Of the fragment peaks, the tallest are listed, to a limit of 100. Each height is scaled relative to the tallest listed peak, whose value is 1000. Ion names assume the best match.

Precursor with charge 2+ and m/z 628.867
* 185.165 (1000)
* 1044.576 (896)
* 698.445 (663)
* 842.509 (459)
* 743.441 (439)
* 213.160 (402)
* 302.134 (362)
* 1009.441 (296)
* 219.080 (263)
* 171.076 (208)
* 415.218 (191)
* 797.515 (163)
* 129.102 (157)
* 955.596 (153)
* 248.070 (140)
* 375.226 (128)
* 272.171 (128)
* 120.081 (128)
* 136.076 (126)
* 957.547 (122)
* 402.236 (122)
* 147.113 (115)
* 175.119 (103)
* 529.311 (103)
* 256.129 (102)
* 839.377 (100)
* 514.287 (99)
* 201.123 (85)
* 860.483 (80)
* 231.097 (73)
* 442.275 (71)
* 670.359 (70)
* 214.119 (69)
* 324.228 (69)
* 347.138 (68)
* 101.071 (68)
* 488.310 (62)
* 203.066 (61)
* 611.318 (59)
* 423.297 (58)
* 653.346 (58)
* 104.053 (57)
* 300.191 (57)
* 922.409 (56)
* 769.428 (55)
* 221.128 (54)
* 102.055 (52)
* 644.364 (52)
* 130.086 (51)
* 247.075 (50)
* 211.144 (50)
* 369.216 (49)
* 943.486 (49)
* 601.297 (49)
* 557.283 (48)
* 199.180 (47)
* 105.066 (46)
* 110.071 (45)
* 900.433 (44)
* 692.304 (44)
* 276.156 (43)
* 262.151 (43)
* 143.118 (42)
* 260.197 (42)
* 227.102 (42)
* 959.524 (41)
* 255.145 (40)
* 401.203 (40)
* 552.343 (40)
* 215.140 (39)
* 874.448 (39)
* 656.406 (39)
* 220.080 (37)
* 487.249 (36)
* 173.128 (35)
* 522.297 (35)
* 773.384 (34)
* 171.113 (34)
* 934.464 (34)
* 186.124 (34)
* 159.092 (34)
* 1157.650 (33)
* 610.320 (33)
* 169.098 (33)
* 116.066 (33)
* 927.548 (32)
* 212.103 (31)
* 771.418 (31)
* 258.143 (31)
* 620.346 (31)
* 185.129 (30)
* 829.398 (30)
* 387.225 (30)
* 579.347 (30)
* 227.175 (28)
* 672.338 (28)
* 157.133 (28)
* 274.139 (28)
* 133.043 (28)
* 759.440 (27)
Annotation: y1+ (147.113), y2+ (276.156), y3+ (375.226), y4+ (488.310), y6+ (698.445), y7+ (797.515), y8+ (957.547), y9+ (1044.576), y10+ (1157.650), b2+ (213.160), b3+ (300.191), b7+ (769.428), y1-H2O+ (129.102), y1-NH3+ (130.086), y2-H2O+ (258.143), a2+ (185.165), precursor-NH3++ (620.346), internal-PLI (324.228), internal-SC(+57.02)V (347.138), internal-VPLI (423.297), internal-PLIVE (552.343), E immonium (102.055), C(cam) immonium (133.043)
Proposed peptide: VISC(+57.02)VPLIVEK
Estimated confidence: 0.99
Competing matches: -
Formula: C57H101N13O16S; Share of listed intensity explained: 41%; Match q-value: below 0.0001; Observed mass: 1255.719 Da

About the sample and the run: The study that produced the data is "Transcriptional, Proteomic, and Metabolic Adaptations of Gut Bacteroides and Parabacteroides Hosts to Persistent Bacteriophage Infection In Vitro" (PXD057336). The digesting enzyme was trypsin. Data were collected with HCD fragmentation on Orbitrap Exploris 480.